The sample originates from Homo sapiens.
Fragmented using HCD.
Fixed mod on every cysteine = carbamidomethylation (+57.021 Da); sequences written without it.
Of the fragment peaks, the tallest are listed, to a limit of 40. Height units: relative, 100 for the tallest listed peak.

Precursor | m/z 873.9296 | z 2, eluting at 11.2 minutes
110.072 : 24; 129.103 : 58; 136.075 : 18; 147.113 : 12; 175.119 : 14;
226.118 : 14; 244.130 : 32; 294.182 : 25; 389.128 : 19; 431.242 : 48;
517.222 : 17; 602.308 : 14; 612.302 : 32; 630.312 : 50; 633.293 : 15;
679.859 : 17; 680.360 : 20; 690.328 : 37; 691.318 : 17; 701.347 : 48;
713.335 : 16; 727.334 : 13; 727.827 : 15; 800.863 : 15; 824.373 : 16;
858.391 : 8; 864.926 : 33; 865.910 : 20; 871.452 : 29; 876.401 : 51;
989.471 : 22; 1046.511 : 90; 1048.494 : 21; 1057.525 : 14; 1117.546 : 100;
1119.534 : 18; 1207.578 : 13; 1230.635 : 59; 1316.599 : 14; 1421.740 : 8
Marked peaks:
110.072,imm. H
129.103,y1-H2O
147.113,y1
244.130,internal DK
294.182,y2
389.128,b4
431.242,y3
517.222,b5
612.302,b6-H2O
630.312,b6
633.293,y5
679.859,y12^2+
680.360,y12^2+ isotope
690.328,y6
701.347,b7
727.334,b14^2+
800.863,b15^2+
858.391,y7-H2O
864.926,precursor-H2O^2+
871.452,b9
876.401,y7
989.471,y8
1046.511,y9
1057.525,b10
1117.546,y10
1230.635,y11
1316.599,b13
Sequence: GSEDKLAGLWGSDHFK (0.99)
Formula: C78H115N21O25; Monoisotopic mass: 1745.8373 Da; Error: +4.2 ppm; Share of listed intensity explained: 81%; Bonds covered: 11 of 15; Species: Homo sapiens; Stretches of unproven order: G1-D4, S12-D13